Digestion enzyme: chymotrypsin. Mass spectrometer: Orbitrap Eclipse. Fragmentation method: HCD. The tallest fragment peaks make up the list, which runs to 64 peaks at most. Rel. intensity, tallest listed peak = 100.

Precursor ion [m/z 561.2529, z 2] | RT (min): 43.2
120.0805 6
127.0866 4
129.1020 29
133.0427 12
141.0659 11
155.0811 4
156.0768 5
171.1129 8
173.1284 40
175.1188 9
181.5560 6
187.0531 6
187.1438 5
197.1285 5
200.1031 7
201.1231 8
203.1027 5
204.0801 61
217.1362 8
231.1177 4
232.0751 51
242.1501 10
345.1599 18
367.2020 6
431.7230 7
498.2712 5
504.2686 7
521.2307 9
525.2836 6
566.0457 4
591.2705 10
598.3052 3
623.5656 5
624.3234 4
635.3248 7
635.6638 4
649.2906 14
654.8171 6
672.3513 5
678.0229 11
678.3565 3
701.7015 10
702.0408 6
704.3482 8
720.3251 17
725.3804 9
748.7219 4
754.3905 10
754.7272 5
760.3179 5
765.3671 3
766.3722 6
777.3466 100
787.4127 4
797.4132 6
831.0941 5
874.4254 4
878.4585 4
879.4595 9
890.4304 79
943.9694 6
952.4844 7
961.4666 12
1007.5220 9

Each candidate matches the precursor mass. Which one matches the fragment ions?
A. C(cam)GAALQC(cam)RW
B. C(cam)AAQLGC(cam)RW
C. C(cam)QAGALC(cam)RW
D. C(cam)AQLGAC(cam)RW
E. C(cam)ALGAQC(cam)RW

Answer: E, C(cam)ALGAQC(cam)RW.

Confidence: 0.99
Annotated peaks: 777.3466 y6, 890.4304 y7, 204.0801 a2, 232.0751 b2, 345.1599 b3, 720.3251 y5, 649.2906 y4, 961.4666 y8, 133.0427 a1, 242.1501 int. ALG, 521.2307 y3, 171.1129 int. LG, 200.1031 int. AQ, 760.3179 y6-NH3